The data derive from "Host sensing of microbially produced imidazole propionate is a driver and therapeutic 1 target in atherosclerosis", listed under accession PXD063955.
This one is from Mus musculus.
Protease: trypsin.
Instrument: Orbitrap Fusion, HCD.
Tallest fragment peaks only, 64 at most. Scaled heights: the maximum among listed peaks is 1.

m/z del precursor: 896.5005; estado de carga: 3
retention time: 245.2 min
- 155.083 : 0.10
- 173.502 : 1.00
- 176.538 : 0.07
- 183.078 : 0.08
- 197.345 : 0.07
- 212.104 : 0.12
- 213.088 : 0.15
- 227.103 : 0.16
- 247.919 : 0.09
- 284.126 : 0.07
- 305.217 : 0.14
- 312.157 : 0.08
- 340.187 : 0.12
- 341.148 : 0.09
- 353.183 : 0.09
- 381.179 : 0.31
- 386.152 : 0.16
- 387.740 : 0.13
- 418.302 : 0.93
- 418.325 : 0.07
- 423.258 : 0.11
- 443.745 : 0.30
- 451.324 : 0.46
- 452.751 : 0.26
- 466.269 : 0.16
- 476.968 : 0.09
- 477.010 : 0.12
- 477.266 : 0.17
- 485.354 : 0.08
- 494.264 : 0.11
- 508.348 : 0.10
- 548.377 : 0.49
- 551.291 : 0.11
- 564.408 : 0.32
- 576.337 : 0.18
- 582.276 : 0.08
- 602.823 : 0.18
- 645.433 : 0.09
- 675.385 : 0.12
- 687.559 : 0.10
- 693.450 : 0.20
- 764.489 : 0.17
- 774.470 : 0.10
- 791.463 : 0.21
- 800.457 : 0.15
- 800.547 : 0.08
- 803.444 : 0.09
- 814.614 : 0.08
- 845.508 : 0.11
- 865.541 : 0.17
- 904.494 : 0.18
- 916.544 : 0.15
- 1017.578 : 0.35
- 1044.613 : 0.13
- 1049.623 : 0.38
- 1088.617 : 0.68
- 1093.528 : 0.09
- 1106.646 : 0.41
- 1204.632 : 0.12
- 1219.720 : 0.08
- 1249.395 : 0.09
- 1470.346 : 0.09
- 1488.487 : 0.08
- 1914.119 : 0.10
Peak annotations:
y1	451.324
y2	564.408
y3	693.450
y4	764.489
y5	865.541
y7	1049.623
y8	1106.646
y9	1219.720
y13++	800.457
b1	418.302
b3	675.385
b4	803.444
b5	904.494
b6	1017.578
b7	1088.617
internal GPE	284.126
internal PEL	340.187
internal PGPE	381.179
internal PC[Carbamidomethyl]Q	386.152
internal PGPEL	494.264
cleaved tag	305.217
Interpretation: [TMTpro]-LPC[Carbamidomethyl]QTLAPGPELGPSTAELK[TMTpro]
Confidence: 0.99
Calculated monoisotopic mass: 2686.4861 Da
Bonds covered: 14 of 19
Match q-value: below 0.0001
Taxon: Mus musculus
Precursor neutral mass: 2686.480 Da
Probable co-eluting peptide: [TMTpro]-VQIEAAQC[Carbamidomethyl]PDVVVAQIDPK[TMTpro] [z=3] - y2 548.377, b3 645.433, b4 774.470, b5 845.508, b6 916.544, b7 1044.613, b8 1204.632